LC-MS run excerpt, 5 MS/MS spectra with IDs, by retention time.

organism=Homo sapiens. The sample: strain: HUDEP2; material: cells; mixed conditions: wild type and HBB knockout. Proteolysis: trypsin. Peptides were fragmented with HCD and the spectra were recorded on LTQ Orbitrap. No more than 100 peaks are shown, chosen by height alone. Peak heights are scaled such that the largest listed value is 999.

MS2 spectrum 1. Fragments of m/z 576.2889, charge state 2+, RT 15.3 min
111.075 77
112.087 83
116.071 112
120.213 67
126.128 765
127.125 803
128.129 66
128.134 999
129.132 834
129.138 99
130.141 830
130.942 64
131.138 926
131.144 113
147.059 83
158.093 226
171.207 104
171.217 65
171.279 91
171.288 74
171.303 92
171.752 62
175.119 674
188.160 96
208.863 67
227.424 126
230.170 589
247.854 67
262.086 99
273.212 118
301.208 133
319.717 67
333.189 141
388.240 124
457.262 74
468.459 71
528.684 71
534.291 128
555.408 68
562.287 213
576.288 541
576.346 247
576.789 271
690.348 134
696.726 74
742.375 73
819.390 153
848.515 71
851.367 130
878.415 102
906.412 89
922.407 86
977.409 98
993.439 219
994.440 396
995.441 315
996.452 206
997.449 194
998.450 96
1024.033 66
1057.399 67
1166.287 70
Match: [+229.1629]-ASC[+71.0371]QESAR
Estimated confidence: high
Alternative assignments: nothing close
Peak identities: 175.119 (y1); 333.189 (y3); 851.367 (y7); 301.208 (b1); 388.240 (b2); 562.287 (b3); 690.348 (b4); 819.390 (b5); 906.412 (b6); 158.093 (y1-NH3); 273.212 (a1); 534.291 (a3); 576.288 (p++); 112.087 (imm R-NH3); 230.170 (tag ion); 126.128 (reporter ion); 127.125 (reporter ion); 128.129 (reporter ion); 128.134 (reporter ion); 129.132 (reporter ion); 129.138 (reporter ion); 130.141 (reporter ion); 131.138 (reporter ion); 131.144 (reporter ion); 576.789 (p++ iso1)

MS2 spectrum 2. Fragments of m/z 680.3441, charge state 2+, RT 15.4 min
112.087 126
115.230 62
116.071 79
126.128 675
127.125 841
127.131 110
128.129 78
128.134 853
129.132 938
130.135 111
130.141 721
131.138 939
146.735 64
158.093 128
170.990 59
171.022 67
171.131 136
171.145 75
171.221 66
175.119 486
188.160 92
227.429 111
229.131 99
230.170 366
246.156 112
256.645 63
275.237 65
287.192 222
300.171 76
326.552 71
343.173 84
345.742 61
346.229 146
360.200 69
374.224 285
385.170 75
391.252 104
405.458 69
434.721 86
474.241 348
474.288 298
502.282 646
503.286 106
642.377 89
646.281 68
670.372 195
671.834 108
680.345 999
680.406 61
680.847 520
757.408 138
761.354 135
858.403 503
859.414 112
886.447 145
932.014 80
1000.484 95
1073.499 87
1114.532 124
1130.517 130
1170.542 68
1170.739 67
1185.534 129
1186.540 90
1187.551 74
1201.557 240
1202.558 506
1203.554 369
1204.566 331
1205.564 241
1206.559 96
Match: [TMT6plex]-GSQPASEGGNAR
Estimated confidence: very high
Alternative assignments: nothing close
Calculated monoisotopic mass: 1358.6741 Da
Error: -0.4 ppm
Peak identities: 175.119 (y1); 246.156 (y2); 360.200 (y3); 474.241 (y5); 761.354 (y8); 858.403 (y9); 1073.499 (y11); 287.192 (b1); 374.224 (b2); 502.282 (b3); 670.372 (b5); 757.408 (b6); 886.447 (b7); 1000.484 (b9); 1114.532 (b10); 158.093 (y1-NH3); 229.131 (y2-NH3); 343.173 (y3-NH3); 346.229 (a2); 474.288 (a3); 642.377 (a5); 671.834 (p-NH3++); 680.345 (p++); 385.170 (int PASE); 112.087 (imm R-NH3); 230.170 (tag ion); 126.128 (reporter ion); 127.125 (reporter ion); 127.131 (reporter ion); 128.129 (reporter ion); 128.134 (reporter ion); 129.132 (reporter ion); 130.135 (reporter ion); 130.141 (reporter ion); 131.138 (reporter ion); 503.286 (b3 iso1); 680.847 (p++ iso1)

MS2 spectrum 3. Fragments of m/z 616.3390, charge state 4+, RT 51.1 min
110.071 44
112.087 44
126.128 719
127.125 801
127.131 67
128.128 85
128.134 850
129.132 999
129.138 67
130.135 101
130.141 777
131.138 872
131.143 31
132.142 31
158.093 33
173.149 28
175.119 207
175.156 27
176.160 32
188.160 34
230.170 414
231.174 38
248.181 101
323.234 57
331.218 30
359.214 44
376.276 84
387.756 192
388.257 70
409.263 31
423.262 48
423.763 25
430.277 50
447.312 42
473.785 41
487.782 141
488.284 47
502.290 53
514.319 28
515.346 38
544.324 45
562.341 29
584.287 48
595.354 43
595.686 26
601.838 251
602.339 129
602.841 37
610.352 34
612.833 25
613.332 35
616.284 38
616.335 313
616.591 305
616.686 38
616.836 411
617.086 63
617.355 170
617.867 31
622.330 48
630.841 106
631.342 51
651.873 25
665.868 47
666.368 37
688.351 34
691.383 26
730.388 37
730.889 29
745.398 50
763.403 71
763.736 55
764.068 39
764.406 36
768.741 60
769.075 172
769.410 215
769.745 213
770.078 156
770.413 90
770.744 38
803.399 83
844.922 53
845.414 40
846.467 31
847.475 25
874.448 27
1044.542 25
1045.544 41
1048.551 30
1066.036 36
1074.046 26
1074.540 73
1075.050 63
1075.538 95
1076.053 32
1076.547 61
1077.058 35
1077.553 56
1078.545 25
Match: [TMT6plex]-EK[TMT6plex]EEIDQENDELK[TMT6plex]R
Estimated confidence: very high
Alternative assignments: nothing close
Calculated monoisotopic mass: 2461.3269 Da
Error: +0.0 ppm
Peak identities: 175.119 (y1); 323.234 (y3++); 387.756 (y4++); 502.290 (y6++); 630.841 (y8++); 688.351 (y9++); 359.214 (b1); 423.262 (b3++); 487.782 (b4++); 544.324 (b5++); 601.838 (b6++); 665.868 (b7++); 730.388 (b8++); 844.922 (b10++); 763.403 (b13+++); 158.093 (y1-NH3); 515.346 (y2-NH3); 622.330 (y8-NH3++); 331.218 (a1); 616.335 (p++++); 112.087 (imm R-NH3); 230.170 (tag ion); 126.128 (reporter ion); 127.125 (reporter ion); 127.131 (reporter ion); 128.128 (reporter ion); 128.134 (reporter ion); 129.132 (reporter ion); 129.138 (reporter ion); 130.135 (reporter ion); 130.141 (reporter ion); 131.138 (reporter ion); 131.143 (reporter ion); 132.142 (reporter ion iso1); 231.174 (tag ion iso1); 388.257 (y4++ iso1); 423.763 (b3++ iso1); 488.284 (b4++ iso1); 602.339 (b6++ iso1); 602.841 (b6++ iso2); 616.591 (p++++ iso1); 616.836 (p++++ iso2); 617.086 (p++++ iso3); 631.342 (y8++ iso1); 666.368 (b7++ iso1); 730.889 (b8++ iso1); 763.736 (b13+++ iso1); 764.068 (b13+++ iso2); 764.406 (b13+++ iso3)

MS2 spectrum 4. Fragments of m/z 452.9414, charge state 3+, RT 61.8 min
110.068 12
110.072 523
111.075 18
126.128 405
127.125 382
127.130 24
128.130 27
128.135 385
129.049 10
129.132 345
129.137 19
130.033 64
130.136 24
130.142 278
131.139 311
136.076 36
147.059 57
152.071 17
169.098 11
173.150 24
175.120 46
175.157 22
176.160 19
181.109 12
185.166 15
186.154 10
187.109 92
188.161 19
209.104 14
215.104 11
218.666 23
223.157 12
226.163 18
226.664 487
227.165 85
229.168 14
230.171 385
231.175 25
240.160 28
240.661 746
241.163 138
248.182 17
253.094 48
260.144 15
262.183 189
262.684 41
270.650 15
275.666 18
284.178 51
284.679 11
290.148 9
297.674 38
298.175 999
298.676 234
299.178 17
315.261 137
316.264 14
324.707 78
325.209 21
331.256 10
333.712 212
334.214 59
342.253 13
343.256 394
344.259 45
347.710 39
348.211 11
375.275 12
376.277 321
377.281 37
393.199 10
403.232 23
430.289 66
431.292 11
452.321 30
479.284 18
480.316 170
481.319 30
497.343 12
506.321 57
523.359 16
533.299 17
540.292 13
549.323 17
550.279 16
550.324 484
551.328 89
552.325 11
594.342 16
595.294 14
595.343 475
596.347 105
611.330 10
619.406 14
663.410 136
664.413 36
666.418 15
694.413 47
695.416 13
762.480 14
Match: [+229.1629]-IHDVLC[+71.0371]K[+229.1629]
Estimated confidence: high
Alternative assignments: nothing close
Peak identities: 376.277 (y1); 550.324 (y2); 275.666 (y2++); 663.410 (y3); 762.480 (y4); 343.256 (b1); 480.316 (b2); 240.661 (b2++); 595.343 (b3); 298.175 (b3++); 694.413 (b4); 347.710 (b4++); 533.299 (y2-NH3); 315.261 (a1); 666.418 (a4); 187.109 (int DV-CO); 215.104 (int DV); 253.094 (int HD); 110.072 (imm H); 230.171 (tag ion); 126.128 (reporter ion); 127.125 (reporter ion); 127.130 (reporter ion); 128.130 (reporter ion); 128.135 (reporter ion); 129.132 (reporter ion); 129.137 (reporter ion); 130.136 (reporter ion); 130.142 (reporter ion); 131.139 (reporter ion); 111.075 (imm H iso1); 231.175 (tag ion iso1); 241.163 (b2++ iso1); 298.676 (b3++ iso1); 299.178 (b3++ iso2); 316.264 (a1 iso1); 344.259 (b1 iso1); 348.211 (b4++ iso1); 377.281 (y1 iso1); 481.319 (b2 iso1); 551.328 (y2 iso1); 596.347 (b3 iso1); 664.413 (y3 iso1); 695.416 (b4 iso1)

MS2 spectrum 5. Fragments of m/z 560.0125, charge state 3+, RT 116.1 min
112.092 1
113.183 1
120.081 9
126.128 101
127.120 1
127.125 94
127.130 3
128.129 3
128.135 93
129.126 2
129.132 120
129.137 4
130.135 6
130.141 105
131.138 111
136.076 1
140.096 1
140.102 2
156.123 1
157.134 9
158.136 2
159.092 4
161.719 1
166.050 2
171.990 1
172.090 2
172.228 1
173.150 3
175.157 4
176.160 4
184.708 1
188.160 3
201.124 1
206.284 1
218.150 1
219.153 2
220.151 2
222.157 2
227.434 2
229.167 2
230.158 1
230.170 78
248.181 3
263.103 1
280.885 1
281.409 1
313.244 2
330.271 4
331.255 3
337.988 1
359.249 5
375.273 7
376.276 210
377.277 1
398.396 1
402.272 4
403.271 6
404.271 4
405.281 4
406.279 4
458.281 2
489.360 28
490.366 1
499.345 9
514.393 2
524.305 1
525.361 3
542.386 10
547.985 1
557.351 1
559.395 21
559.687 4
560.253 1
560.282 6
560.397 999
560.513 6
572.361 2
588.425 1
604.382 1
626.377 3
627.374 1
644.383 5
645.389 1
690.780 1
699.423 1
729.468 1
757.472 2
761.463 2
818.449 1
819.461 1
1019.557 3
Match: [TMT6plex]-VEVSIFDAVLK[TMT6plex]
Estimated confidence: high
Alternative assignments: nothing close
Calculated monoisotopic mass: 1677.0119 Da
Error: +2.3 ppm
Peak identities: 376.276 (y1); 489.360 (y2); 588.425 (y3); 458.281 (b2); 557.351 (b3); 644.383 (b4); 757.472 (b5); 1019.557 (b7); 359.249 (y1-NH3); 626.377 (b4-H2O); 729.468 (a5); 201.124 (int SI); 263.103 (int FD); 120.081 (imm F); 230.170 (tag ion); 126.128 (reporter ion); 127.120 (reporter ion); 127.125 (reporter ion); 127.130 (reporter ion); 128.129 (reporter ion); 128.135 (reporter ion); 129.126 (reporter ion); 129.132 (reporter ion); 129.137 (reporter ion); 130.135 (reporter ion); 130.141 (reporter ion); 131.138 (reporter ion); 377.277 (y1 iso1); 490.366 (y2 iso1); 627.374 (b4-H2O iso1); 645.389 (b4 iso1)